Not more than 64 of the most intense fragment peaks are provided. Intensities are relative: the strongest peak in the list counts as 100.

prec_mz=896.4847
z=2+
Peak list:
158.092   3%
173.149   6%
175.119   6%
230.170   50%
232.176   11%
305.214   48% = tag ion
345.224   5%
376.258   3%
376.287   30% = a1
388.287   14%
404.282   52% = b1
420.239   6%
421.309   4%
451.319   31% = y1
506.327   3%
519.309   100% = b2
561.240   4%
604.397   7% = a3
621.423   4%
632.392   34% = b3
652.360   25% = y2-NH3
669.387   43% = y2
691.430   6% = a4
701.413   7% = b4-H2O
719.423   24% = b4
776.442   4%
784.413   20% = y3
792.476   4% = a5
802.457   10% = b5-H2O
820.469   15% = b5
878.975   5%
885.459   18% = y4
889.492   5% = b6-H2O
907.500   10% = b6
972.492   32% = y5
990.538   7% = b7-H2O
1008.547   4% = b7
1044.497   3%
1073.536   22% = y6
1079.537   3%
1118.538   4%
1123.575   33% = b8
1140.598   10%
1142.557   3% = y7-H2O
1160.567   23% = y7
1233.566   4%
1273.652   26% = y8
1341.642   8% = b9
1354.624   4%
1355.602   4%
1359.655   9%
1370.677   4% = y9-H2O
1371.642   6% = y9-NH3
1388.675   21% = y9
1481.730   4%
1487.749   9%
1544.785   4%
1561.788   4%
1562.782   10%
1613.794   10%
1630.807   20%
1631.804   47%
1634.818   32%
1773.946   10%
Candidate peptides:
  (tmtpro)-VDLSTSTDW(diox)K(tmtpro) | 0.90
PTMs: a TMTpro tag on the N-terminus, dioxidation on W9 and a TMTpro tag on K10
Theoretical neutral mass: 1790.9547 Da
Precursor error: +0.1 ppm
Protein match: ADP-ribose glycohydrolase MACROD1 (Macrod1, Q922B1)
Position in protein: 85-94
Species: Mus musculus
Measured neutral mass: 1790.955 Da
Order taken from the database: none

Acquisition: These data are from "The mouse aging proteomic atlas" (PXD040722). The biological source of the sample is Mus musculus. Protease: trypsin. Data acquired on Orbitrap Fusion Lumos.